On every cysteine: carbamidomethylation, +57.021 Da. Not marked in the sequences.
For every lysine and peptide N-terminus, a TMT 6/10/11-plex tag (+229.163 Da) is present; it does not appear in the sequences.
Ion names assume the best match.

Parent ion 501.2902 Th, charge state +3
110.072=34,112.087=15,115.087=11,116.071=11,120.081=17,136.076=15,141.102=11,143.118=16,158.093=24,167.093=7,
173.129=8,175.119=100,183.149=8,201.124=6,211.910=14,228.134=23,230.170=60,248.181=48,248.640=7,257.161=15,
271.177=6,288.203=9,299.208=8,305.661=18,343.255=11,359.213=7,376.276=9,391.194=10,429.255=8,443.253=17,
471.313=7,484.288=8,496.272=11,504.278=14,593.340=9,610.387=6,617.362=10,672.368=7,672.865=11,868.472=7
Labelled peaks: 175.119 y1 +R | 391.194 y3 +SE | 504.278 y4 +L | 617.362 y5 +I | 343.255 b1 +L | 471.313 b2 +Q | 443.253 b5^2 +REE | 158.093 y1-NH3 | 610.387 b3-NH3 | 868.472 b5-NH3 | 112.087 imm R-NH3 | 230.170 intact tag
First choice: LQREEILSER, 99%
Mods: only the fixed ones
Formula: C61[13C]4H113N18[15N]O21
Mass error: +1.6 ppm
Explained intensity: 44%
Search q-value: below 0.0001
Residues whose order the peaks leave open: R3-E5, S8-E9

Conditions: Material from Synechococcus elongatus PCC 7942 = FACHB-805 was analysed. Sample conditions: strain: PCC 7942. Protease: trypsin. The mass spectrometer was Q Exactive HF.